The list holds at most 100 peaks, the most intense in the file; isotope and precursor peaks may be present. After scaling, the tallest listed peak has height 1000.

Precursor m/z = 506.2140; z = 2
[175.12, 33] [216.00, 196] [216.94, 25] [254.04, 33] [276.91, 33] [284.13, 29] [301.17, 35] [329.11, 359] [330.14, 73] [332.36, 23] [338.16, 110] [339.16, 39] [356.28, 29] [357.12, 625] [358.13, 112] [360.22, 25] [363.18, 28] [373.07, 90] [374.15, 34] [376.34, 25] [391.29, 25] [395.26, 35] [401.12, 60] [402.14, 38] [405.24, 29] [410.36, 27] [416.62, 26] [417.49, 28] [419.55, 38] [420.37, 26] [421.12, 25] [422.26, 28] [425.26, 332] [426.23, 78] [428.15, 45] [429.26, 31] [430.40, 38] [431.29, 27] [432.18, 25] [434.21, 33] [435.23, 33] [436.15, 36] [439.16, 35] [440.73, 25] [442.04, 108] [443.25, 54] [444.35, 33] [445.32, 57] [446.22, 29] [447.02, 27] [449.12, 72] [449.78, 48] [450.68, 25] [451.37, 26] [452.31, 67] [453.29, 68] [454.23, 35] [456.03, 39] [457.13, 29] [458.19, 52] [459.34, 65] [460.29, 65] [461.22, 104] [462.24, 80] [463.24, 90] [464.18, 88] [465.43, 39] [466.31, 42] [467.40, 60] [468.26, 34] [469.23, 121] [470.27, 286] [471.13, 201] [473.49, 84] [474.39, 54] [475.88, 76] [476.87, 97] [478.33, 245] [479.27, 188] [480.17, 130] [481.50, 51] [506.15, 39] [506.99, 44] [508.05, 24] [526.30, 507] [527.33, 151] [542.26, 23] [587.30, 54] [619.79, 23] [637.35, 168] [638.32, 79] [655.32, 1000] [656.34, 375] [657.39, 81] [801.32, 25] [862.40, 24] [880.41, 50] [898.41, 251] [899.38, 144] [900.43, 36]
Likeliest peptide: LY(+79.97)ETSYR
ID confidence: 99%
Modified residues: phosphorylation on Y2 | Formula: C42H63N10O17P | Mass error: +2.4 ppm | Cleavages seen: 6 of 6 | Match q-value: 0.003 | Protein match: General transcription factor 3C polypeptide 4 (GTF3C4, Q9UKN8) | Residues: 216-222 | Taxon: Homo sapiens | Neutral mass: 1010.413 Da
Ion assignments:
y5 655.32
b2 357.12
y4 526.30
y5 iso1 656.34
a2 329.11
y3 425.26
y6 898.41
y5-H2O 637.35
y4 iso1 527.33
y6 iso1 899.38
b2 iso1 358.13
y2 338.16
y3 iso1 426.23
b4 587.30
a3 458.19
y1 175.12

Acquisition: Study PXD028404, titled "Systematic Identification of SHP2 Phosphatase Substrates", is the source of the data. The sample was sourced from Homo sapiens. Conditions of this sample: strain: HEK293 SHP2 knockout; material: cells; genotype: SHP2 C459S/D425A substrate-trapping mutant; treatment: EGF; extract: global, PT66 phosphotyrosine antibody and PolyMAC enrichment. Cleavage enzyme: trypsin. Data were collected with CID fragmentation on LTQ Orbitrap Velos. Fragment masses are of low resolution, good to about 0.5 m/z.